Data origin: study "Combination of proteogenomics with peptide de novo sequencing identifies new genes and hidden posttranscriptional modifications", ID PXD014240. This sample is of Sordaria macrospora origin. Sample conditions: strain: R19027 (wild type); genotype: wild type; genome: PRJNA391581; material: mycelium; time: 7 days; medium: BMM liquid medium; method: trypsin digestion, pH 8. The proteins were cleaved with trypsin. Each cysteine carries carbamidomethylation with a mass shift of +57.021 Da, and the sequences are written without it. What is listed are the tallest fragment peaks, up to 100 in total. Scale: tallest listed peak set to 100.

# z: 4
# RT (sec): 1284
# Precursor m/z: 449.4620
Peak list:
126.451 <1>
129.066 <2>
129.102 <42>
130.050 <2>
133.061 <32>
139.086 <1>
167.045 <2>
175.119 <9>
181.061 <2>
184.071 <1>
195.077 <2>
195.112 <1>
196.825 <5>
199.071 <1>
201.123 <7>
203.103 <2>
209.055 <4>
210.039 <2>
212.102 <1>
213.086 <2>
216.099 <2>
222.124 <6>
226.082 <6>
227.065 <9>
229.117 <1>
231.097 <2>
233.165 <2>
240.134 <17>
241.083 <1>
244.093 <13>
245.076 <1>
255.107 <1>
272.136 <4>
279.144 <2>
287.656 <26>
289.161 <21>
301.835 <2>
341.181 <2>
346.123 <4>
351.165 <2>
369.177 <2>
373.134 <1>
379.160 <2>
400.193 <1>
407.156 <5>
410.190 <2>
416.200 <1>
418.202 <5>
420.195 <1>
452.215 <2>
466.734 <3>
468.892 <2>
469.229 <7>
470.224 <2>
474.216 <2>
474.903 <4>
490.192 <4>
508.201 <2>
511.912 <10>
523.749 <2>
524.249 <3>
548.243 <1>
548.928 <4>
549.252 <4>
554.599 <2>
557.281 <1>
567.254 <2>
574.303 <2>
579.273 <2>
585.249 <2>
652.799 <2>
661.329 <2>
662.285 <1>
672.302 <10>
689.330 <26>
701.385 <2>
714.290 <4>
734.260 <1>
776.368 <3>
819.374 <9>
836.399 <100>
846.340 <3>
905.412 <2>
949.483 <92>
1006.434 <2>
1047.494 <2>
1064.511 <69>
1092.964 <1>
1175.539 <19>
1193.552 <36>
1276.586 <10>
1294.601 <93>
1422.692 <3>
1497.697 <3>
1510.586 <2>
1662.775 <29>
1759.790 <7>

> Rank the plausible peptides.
{"DQEKTEDLFDRENR": "almost certain, 99%"}

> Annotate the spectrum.
  175.119 y1
  201.123 int(DL-CO)
  203.103 int(TE-CO)
  213.086 int(TE-H2O)
  216.099 a2
  226.082 b2-H2O
  227.065 b2-NH3
  229.117 int(DL)
  231.097 int(TE)
  244.093 b2
  245.076 int(ED)
  272.136 y2-NH3
  279.144 y4-NH3++
  287.656 y4++
  289.161 y2
  346.123 int(TED)
  373.134 b3
  400.193 y3-H2O
  410.190 y6-NH3++
  418.202 y3
  466.734 y7-NH3++
  474.216 int(KTED)
  474.903 y11+++
  523.749 y8-H2O++
  524.249 y8-NH3++
  548.243 int(FDRE)
  557.281 y4-NH3
  574.303 y4
  585.249 b5-NH3
  672.302 y5-NH3
  689.330 y5
  714.290 b6-NH3
  776.368 y12++
  819.374 y6-NH3
  836.399 y6
  846.340 b7
  949.483 y7
  1064.511 y8
  1175.539 y9-H2O
  1193.552 y9
  1276.586 y10-H2O
  1294.601 y10
  1422.692 y11
  1662.775 y13-NH3

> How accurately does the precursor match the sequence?
Against the calculated m/z of 449.4618, the error is +0.5 ppm.

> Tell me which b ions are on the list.
b2, b3 and b7.

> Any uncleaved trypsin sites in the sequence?
It contains 2, located after K4 and R11.

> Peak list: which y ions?
y1, y2, y3, y4, y5, y6, y7, y8, y9, y10, y11 and y12.